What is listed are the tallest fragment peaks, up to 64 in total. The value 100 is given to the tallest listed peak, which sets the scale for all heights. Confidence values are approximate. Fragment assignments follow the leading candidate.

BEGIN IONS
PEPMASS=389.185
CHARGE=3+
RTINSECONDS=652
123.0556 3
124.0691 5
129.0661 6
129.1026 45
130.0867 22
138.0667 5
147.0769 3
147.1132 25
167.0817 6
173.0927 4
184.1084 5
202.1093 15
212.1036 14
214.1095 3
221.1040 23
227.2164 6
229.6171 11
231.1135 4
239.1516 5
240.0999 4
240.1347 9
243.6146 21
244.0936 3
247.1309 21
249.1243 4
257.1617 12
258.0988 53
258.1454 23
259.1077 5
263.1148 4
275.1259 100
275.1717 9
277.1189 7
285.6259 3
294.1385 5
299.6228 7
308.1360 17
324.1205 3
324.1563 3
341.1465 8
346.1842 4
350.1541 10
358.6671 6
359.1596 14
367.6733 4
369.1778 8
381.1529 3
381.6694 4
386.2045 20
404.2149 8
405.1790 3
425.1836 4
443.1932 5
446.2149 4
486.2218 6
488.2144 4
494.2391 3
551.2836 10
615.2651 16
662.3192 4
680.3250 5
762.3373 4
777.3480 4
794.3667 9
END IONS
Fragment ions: 275.13 -> b2; 129.10 -> y1-H2O; 147.11 -> y1; 258.15 -> y2-NH3; 130.09 -> y1-NH3; 247.13 -> a2; 243.61 -> b4^2+; 386.20 -> y3-H2O; 308.14 -> b5^2+; 615.27 -> b5; 212.10 -> int. PN; 257.16 -> y2-H2O; 551.28 -> y4; 275.17 -> y2; 794.37 -> y6; 341.15 -> int. PNE; 404.21 -> y3; 299.62 -> b5-NH3^2+; 277.12 -> int. EF; 486.22 -> b4; 184.11 -> int. PN-CO; 680.33 -> y5; 259.11 -> int. EF-H2O; 138.07 -> b2^2+; 777.35 -> y6-NH3; 381.67 -> b6^2+; 249.12 -> int. EF-CO; 488.21 -> int. PNEF; 446.21 -> y7^2+; 662.32 -> y5-H2O; 762.34 -> b6; 244.09 -> int. NE; 405.18 -> int. FEQ
Ranking: {"HHPNEFEQK": 0.99}
Modifications: none
Elemental formula: C51H72N16O16
Backbone bonds with an ion: 7 of 8
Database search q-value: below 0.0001
Protein match: NADH dehydrogenase [ubiquinone] 1 subunit C2 (ndufc2, Q5BJK4)
Residues: 86-94
Protein's organism: Danio rerio
Measured neutral mass: 1164.533 Da
Order not fixed by the main ion series: none

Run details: The sample was sourced from Danio rerio. The enzyme used for digestion was trypsin. Fragmentation used: HCD.